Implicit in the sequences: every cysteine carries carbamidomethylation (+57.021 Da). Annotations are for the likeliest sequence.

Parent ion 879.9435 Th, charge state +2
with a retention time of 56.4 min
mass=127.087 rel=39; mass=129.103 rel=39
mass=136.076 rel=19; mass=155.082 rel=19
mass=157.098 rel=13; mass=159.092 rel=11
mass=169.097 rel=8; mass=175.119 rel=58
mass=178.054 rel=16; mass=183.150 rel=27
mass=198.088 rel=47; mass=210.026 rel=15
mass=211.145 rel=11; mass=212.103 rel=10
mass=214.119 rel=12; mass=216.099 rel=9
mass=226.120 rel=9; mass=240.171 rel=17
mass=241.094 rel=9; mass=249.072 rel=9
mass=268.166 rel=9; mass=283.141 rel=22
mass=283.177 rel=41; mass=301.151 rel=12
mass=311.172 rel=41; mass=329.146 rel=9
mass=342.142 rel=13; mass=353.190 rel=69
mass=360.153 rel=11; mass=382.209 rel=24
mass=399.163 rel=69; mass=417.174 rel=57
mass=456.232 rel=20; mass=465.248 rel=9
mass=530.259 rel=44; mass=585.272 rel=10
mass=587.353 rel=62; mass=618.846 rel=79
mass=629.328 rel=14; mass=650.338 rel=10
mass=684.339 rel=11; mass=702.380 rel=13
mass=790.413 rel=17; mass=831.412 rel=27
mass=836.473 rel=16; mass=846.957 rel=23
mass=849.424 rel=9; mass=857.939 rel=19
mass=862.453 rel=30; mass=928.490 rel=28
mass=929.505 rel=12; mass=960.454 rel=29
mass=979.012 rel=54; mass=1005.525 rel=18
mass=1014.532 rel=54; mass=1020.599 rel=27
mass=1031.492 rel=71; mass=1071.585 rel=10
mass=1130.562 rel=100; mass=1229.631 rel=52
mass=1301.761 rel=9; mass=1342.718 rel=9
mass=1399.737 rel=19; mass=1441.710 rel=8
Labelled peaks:
| m/z | ion |
|---|---|
| 175.119 | y1+ +R |
| 456.232 | y4+ +GSH |
| 585.272 | y5+ +E |
| 684.339 | y6+ +V |
| 831.412 | y7+ +F |
| 960.454 | y8+ +E |
| 1031.492 | y9+ +A |
| 1130.562 | y10+ +V |
| 1229.631 | y11+ +V |
| 1342.718 | y12+ +L |
| 1399.737 | y13+ +G |
| 360.153 | b3+ +[+43.0058]-TNT |
| 417.174 | b4+ +G |
| 530.259 | b5+ +L |
| 629.328 | b6+ +V |
| 241.094 | b2-H2O+ |
| 342.142 | b3-H2O+ |
| 399.163 | b4-H2O+ |
Proposed peptides:
  [+43.0058]-TNTGLVVAEFVEGSHR (good, 90%)
Modifications: carbamylation on the N-terminus
Molecular formula: C75H119N23O26
Error: +1.6 ppm
Explained intensity: 37%
Bonds covered: 11 of 15
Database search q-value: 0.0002
From protein: Uncharacterized protein (NITINOP_0616, A0A0S4KMK7)
Taxon: Candidatus Nitrospira
Order not shown by the fragments: T1-T3, G13-H15

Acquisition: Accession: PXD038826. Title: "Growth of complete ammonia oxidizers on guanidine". Organism of origin: Candidatus Nitrospira inopinata. Digestion of the proteins employed trypsin. Recorded with HCD fragmentation (instrument: Q Exactive HF).